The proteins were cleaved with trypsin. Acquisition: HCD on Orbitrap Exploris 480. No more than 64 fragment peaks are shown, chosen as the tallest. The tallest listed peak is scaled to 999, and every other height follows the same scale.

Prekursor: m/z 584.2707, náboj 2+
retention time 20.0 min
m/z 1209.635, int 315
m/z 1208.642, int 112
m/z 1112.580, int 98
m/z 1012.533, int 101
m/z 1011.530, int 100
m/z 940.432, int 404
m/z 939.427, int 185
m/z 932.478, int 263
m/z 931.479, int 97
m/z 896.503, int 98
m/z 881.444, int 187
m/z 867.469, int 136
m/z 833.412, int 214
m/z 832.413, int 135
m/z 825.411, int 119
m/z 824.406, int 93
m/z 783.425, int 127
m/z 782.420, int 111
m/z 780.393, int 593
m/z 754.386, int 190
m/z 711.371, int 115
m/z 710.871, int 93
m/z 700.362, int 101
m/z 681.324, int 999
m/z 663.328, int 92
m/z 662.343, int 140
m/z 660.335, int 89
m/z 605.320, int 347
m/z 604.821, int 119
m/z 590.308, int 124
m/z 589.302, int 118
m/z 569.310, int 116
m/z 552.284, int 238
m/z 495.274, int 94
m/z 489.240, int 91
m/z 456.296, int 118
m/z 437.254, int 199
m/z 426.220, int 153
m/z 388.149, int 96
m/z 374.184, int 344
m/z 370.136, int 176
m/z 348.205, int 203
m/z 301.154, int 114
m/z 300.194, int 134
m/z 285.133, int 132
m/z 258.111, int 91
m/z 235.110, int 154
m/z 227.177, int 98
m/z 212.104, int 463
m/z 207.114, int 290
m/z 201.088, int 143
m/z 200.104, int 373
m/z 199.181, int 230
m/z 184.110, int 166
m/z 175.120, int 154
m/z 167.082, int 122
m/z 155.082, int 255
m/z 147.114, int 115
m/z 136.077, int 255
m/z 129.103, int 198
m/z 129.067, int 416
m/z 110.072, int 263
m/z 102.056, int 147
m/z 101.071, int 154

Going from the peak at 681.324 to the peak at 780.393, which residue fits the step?
The residue mass of valine (V) is 99.068, which matches the gap of 99.069.

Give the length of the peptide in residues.
10 residues.

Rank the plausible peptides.
GDNTVEDYVR (prob. 99%)

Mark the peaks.
175.120 → y(1)+
437.254 → y(3)+
552.284 → y(4)+
681.324 → y(5)+
780.393 → y(6)+
881.444 → y(7)+
388.149 → b(4)+
489.240 → y(8)-H2O++
370.136 → b(4)-H2O+
102.056 → immonium E
136.077 → immonium Y

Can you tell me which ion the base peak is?
The ion observed at m/z 681.324 is y(5)+. It represents the last 5 residues (EDYVR), charge 1+.